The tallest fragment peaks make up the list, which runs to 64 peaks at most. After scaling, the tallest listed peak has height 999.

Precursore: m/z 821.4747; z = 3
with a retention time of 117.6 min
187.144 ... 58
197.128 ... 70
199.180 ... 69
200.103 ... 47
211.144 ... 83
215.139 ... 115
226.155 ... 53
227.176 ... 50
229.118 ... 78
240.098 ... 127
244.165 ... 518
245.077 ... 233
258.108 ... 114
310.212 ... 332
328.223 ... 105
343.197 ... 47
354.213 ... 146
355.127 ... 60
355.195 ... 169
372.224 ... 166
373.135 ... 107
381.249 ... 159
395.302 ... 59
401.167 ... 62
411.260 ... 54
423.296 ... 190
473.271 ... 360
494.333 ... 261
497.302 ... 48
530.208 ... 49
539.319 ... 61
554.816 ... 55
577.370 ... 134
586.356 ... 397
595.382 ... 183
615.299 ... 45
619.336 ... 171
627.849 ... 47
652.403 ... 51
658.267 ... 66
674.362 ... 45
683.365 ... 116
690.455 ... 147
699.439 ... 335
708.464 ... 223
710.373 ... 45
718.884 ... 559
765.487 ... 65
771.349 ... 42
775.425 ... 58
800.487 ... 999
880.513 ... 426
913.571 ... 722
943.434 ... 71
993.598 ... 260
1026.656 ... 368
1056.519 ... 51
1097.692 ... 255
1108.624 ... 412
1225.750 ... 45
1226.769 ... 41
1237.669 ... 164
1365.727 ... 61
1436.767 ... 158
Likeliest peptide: PLVIATLGDLDEQALITILTQPK
How sure: very weak
Could also be: LPVIATLGDLDEQALITILTQPK (very weak)
Ions assigned for the leading candidate: int. TL-CO (187.144), int. TL-H2O (197.128), int. LI-CO (199.180), int. QA (200.103), b2 (211.144), int. TL (215.139), y2-H2O (226.155), int. LI (227.176), int. DL (229.118), int. EQ-H2O (240.098), y2 (244.165), int. DE (245.077), int. EQ (258.108), b3 (310.212), int. LIT (328.223), int. LTQ (343.197), y3-H2O (354.213), int. DEQ-H2O (355.127), y3-NH3 (355.195), y3 (372.224), int. DEQ (373.135), a4 (395.302), int. GDLD (401.167), b4 (423.296), y4 (473.271), b5 (494.333), b6-H2O (577.370), y5 (586.356), b6 (595.382), b7-H2O (690.455), y6 (699.439), b7 (708.464), b8 (765.487), y7 (800.487), b9 (880.513), y8 (913.571), b10 (993.598), y9 (1026.656), y10 (1097.692), b11 (1108.624), y11 (1225.750), b12 (1237.669), b13 (1365.727), b14 (1436.767)

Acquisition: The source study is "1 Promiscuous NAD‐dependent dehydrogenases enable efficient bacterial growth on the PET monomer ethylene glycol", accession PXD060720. organism=Paracoccus denitrificans SD1. Conditions of this sample: material: cells. The digest was prepared with trypsin. For these measurements the instrument was Orbitrap Exploris 480 and fragmentation was done by HCD.